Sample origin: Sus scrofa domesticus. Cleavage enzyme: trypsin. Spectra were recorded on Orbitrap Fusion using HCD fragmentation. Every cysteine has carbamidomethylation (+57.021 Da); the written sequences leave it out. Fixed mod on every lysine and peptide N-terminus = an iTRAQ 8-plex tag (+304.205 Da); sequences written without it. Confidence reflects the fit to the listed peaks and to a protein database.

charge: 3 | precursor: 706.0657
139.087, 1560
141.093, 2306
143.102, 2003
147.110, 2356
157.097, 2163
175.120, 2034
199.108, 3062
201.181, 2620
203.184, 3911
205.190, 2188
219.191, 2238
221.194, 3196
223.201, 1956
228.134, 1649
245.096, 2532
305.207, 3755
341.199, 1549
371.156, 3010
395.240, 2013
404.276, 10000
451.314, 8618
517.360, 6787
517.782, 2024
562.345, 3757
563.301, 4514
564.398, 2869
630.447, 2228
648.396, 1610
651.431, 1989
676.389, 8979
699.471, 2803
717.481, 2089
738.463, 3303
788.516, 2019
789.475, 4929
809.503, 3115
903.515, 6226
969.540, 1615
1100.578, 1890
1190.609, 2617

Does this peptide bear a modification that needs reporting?
Negative.

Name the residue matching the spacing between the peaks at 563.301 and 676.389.
A difference of 113.088 is observed; it matches leucine or isoleucine (L/I), residue mass 113.084.

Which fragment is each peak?
- y1, 451.314
- b3, 563.301
- y2, 564.398
- a4, 648.396
- y3, 651.431
- b4, 676.389
- y4, 738.463
- b5, 789.475
- y5, 809.503
- b6, 903.515
- b9-H2O, 1190.609

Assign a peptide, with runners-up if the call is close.
* SGNIINMSSVASSIK [99%]

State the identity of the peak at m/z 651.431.
The peak at m/z 651.431 comes from y3, that is, the last 3 residues (SIK), charge 1+.

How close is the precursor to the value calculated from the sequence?
The mass error is -3.1 ppm, as the calculated m/z is 706.0679.